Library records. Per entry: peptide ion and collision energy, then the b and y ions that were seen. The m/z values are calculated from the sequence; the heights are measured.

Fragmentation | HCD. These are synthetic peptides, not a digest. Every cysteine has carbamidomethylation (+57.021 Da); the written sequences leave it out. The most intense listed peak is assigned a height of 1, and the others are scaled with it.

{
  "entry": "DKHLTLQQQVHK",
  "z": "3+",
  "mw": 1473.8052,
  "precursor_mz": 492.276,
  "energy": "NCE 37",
  "mzs": [147.113, 244.129, 284.172, 381.188, 383.240, 482.764, 494.272, 595.320, 639.357, 708.404],
  "intensities": [0.839, 0.160, 1.000, 0.180, 0.230, 0.136, 0.408, 0.420, 0.147, 0.102],
  "assignment": ["y1", "b2", "y2", "b3", "y3", "b8^2", "b4", "b5", "y5", "b6"]
}

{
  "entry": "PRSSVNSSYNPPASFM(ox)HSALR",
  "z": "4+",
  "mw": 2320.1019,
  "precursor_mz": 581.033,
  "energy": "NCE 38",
  "mzs": [175.119, 195.115, 321.172, 365.687, 378.190, 410.541, 428.225, 439.221, 446.272, 482.737, 518.256, 527.294, 546.757, 566.782, 615.308, 641.337, 728.369, 730.366, 797.378, 815.401, 964.467, 978.464, 1092.507, 1132.557],
  "intensities": [0.588, 0.197, 0.254, 0.104, 0.107, 0.183, 0.149, 0.088, 0.417, 0.111, 0.200, 0.406, 0.150, 1.000, 0.985, 0.462, 0.328, 0.202, 0.635, 0.440, 0.176, 0.188, 0.226, 0.248],
  "assignment": ["y1", "y5^3", "b6^2", "y6^2", "y10^3", "y11^3", "b4", "y7^2", "y4", "y8^2", "y9^2", "b5", "b10^2", "y10^2", "y11^2", "b6", "b7", "y6", "y14^2", "b8", "y8", "b9", "b10", "y10"]
}

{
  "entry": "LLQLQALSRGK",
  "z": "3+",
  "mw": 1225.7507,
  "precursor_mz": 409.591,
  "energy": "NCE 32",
  "mzs": [147.113, 204.134, 224.137, 227.175, 280.679, 316.198, 355.234, 360.235, 380.227, 436.769, 447.267, 468.318, 500.799, 540.830, 557.341, 560.352, 596.377, 631.389, 759.447, 872.531, 1000.590],
  "intensities": [0.114, 0.046, 0.191, 0.180, 0.057, 0.040, 0.178, 0.070, 0.050, 0.119, 0.653, 0.037, 0.092, 0.011, 0.120, 0.516, 0.017, 1.000, 0.649, 0.316, 0.017],
  "assignment": ["y1", "y2", "y4^2", "b2", "y5^2", "y6^2", "b3", "y3", "y7^2", "y8^2", "y4", "b4", "y9^2", "b10^2", "y10^2", "y5", "b5", "y6", "y7", "y8", "y9"]
}

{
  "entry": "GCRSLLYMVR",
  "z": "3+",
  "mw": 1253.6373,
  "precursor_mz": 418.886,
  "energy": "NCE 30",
  "mzs": [175.119, 203.118, 274.187, 284.649, 405.228, 461.193, 568.291, 574.277, 681.375, 687.361],
  "intensities": [0.362, 0.035, 0.231, 0.037, 0.723, 0.131, 1.000, 0.426, 0.283, 0.242],
  "assignment": ["y1", "y3^2", "y2", "y4^2", "y3", "b4", "y4", "b5", "y5", "b6"]
}

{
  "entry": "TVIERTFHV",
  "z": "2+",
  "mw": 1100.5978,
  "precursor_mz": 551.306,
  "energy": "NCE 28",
  "mzs": [118.086, 201.123, 255.145, 314.207, 330.185, 451.248, 492.767, 500.782, 599.351, 659.362, 700.399, 788.405, 847.467, 901.489, 984.526, 1000.557],
  "intensities": [0.053, 0.395, 0.246, 0.035, 0.020, 0.290, 0.516, 0.126, 0.037, 0.090, 0.046, 0.317, 0.715, 1.000, 0.092, 0.030],
  "assignment": ["y1", "b2", "y2", "b3", "y5^2", "y7^2", "b8^2", "y8^2", "b5", "y5", "b6", "y6", "b7", "y7", "b8", "y8"]
}

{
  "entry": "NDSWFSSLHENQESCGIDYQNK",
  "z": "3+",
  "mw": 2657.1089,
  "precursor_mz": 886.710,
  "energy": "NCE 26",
  "mzs": [147.113, 230.077, 261.156, 317.109, 503.188, 552.278, 667.305, 837.410, 861.363, 961.421, 997.441, 1004.937, 1078.471, 1084.473, 1171.511, 1213.515, 1215.027],
  "intensities": [0.055, 0.462, 0.073, 0.206, 0.056, 0.192, 0.206, 0.187, 0.069, 0.209, 0.093, 0.471, 1.000, 0.215, 0.509, 0.083, 0.481],
  "assignment": ["y1", "b2", "y2", "b3", "b4", "y4", "y5", "y7", "y14^2", "y16^2", "y8", "y17^2", "y18^2", "y9", "y19^2", "y10", "y20^2"]
}

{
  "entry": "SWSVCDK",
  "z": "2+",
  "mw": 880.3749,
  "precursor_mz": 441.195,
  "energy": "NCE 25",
  "mzs": [147.113, 262.140, 274.119, 361.151, 397.679, 422.170, 521.239, 608.271, 794.350],
  "intensities": [0.010, 0.033, 0.245, 0.014, 0.030, 0.120, 0.076, 1.000, 0.021],
  "assignment": ["y1", "y2", "b2", "b3", "y6^2", "y3", "y4", "y5", "y6"]
}

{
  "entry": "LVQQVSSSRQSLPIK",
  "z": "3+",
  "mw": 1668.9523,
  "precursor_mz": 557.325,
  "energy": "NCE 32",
  "mzs": [147.113, 213.160, 260.197, 341.218, 357.250, 464.782, 469.277, 470.334, 493.275, 508.298, 551.814, 568.345, 600.820, 601.349, 657.362, 665.378, 729.407, 778.941, 1015.589, 1102.621, 1200.633, 1201.690],
  "intensities": [0.210, 0.298, 0.023, 0.101, 0.340, 0.025, 0.026, 0.013, 0.008, 0.092, 0.432, 0.013, 0.022, 0.343, 0.070, 0.495, 1.000, 0.177, 0.011, 0.068, 0.013, 0.029],
  "assignment": ["y1", "b2", "y2", "b3", "y3", "y8^2", "b4", "y4", "b9^2", "y9^2", "y10^2", "b5", "b11^2", "y11^2", "b12^2", "y12^2", "y13^2", "y14^2", "y9", "y10", "b11", "y11"]
}

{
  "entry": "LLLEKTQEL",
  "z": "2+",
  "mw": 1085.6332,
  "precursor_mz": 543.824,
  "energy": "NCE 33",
  "mzs": [132.102, 227.175, 261.145, 340.259, 389.203, 430.740, 469.302, 478.277, 490.251, 597.397, 618.346, 698.445, 747.388, 826.503, 860.472, 955.546, 973.556],
  "intensities": [0.199, 1.000, 0.046, 0.064, 0.064, 0.054, 0.032, 0.006, 0.105, 0.015, 0.438, 0.038, 0.473, 0.040, 0.958, 0.065, 0.143],
  "assignment": ["y1", "b2", "y2", "b3", "y3", "y7^2", "b4", "b8^2", "y4", "b5", "y5", "b6", "y6", "b7", "y7", "b8", "y8"]
}

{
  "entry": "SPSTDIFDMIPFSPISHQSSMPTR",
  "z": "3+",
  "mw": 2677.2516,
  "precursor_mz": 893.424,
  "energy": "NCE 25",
  "mzs": [175.119, 185.092, 272.124, 373.172, 373.219, 472.224, 488.199, 504.260, 515.740, 591.292, 601.283, 620.809, 664.325, 678.324, 737.859, 748.351, 786.385, 806.383, 842.927, 863.378, 908.448, 943.441, 965.961, 994.419, 1030.474, 1039.495, 1096.037, 1107.503, 1143.557, 1153.551, 1204.075, 1204.555, 1240.610, 1247.591, 1327.642, 1438.656, 1474.711, 1571.763],
  "intensities": [0.017, 0.090, 0.037, 0.043, 0.046, 0.015, 0.183, 0.012, 0.039, 0.017, 0.200, 0.143, 0.089, 0.043, 0.019, 0.062, 1.000, 0.046, 0.162, 0.077, 0.128, 0.036, 0.170, 0.070, 0.052, 0.349, 0.100, 0.142, 0.010, 0.089, 0.052, 0.074, 0.060, 0.073, 0.024, 0.009, 0.010, 0.087],
  "assignment": ["y1", "b2", "b3", "b4", "y3", "y8^2", "b5", "y4", "y9^2", "y5", "b6", "y11^2", "y12^2", "y6", "y13^2", "b7", "y14^2", "y7", "y15^2", "b8", "y16^2", "y8", "y17^2", "b9", "y9", "y18^2", "y19^2", "b10", "y10", "y20^2", "y21^2", "b11", "y11", "y22^2", "y12", "b13", "y13", "y14"]
}

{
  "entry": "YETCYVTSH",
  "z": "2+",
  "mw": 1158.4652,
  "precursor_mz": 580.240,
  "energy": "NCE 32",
  "mzs": [156.077, 243.109, 293.113, 344.156, 383.663, 394.161, 434.187, 443.225, 554.192, 606.288, 766.319, 867.367, 996.409],
  "intensities": [0.929, 0.640, 0.868, 1.000, 0.083, 0.093, 0.069, 0.499, 0.037, 0.636, 0.345, 0.946, 0.187],
  "assignment": ["y1", "y2", "b2", "y3", "y6^2", "b3", "y7^2", "y4", "b4", "y5", "y6", "y7", "y8"]
}

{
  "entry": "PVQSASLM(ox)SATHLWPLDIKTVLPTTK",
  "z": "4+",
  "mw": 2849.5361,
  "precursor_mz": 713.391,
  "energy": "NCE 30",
  "mzs": [147.113, 197.128, 248.160, 325.187, 412.219, 444.282, 446.261, 483.256, 500.824, 558.337, 559.345, 570.288, 613.795, 658.413, 663.406, 670.337, 723.398, 756.445, 759.461, 763.377, 790.103, 813.782, 842.793, 885.479, 887.556, 925.959, 1011.075, 1184.651, 1325.804],
  "intensities": [0.194, 0.775, 0.169, 0.548, 0.119, 0.272, 0.523, 0.053, 0.612, 0.045, 0.208, 0.129, 0.068, 0.202, 0.423, 0.174, 0.146, 0.165, 1.000, 0.145, 0.151, 0.167, 0.340, 0.198, 0.173, 0.135, 0.162, 0.067, 0.191],
  "assignment": ["y1", "b2", "y2", "b3", "b4", "y8^2", "y4", "b5", "y9^2", "y10^2", "y5", "b6", "b12^2", "y6", "y12^2", "b13^2", "y19^3", "y13^2", "y7", "b14^2", "y21^3", "y22^3", "y23^3", "y24^3", "y8", "b17^2", "y18^2", "y21^2", "y12"]
}